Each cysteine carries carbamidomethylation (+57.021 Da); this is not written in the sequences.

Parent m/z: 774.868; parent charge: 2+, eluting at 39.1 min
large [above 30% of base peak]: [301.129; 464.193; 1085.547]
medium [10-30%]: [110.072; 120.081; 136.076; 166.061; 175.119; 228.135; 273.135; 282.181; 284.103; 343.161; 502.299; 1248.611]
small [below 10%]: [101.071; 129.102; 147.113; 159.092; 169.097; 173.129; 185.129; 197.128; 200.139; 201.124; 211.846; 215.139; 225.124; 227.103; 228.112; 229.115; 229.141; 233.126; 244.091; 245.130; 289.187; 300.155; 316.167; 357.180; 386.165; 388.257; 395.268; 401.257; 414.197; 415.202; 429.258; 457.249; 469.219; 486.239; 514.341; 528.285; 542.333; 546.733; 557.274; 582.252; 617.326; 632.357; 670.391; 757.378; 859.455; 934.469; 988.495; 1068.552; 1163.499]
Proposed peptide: YHYPEIEDLVDR - 0.99
Modifications: none | Share of listed intensity explained: 51% | Bonds covered: 7 of 11 | From protein: Large ribosomal subunit protein uL10 (RPP0, P05317) | Location: 255-266 | Taxon: Saccharomyces cerevisiae | Measured neutral mass: 1547.721 Da | Cleavage: one end was not made by the enzyme | Residues the ladder does not order: Y1-H2, I6-E7, L9-D11
Fragment ions: 175.12 = y(1); 502.30 = y(4); 617.33 = y(5); 859.46 = y(7); 988.50 = y(8); 1085.55 = y(9); 1248.61 = y(10); 301.13 = b(2); 464.19 = b(3); 486.24 = y(8)-17^2; 273.14 = a(2); 227.10 = int(PE); 110.07 = Imm-H; 136.08 = Imm-Y

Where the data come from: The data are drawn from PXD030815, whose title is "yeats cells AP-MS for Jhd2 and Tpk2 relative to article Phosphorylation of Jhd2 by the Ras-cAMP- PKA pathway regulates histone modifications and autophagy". Sample: Saccharomyces cerevisiae. Sample details: material: affinity-purified protein complexes from cell lysate; medium: YPD rich medium; time: grown to OD600 1.0; extract: anti-FLAG or IgG bead affinity purification, on-bead trypsin digest. enzyme=trypsin. MS/MS on Q Exactive HF, fragmentation by HCD.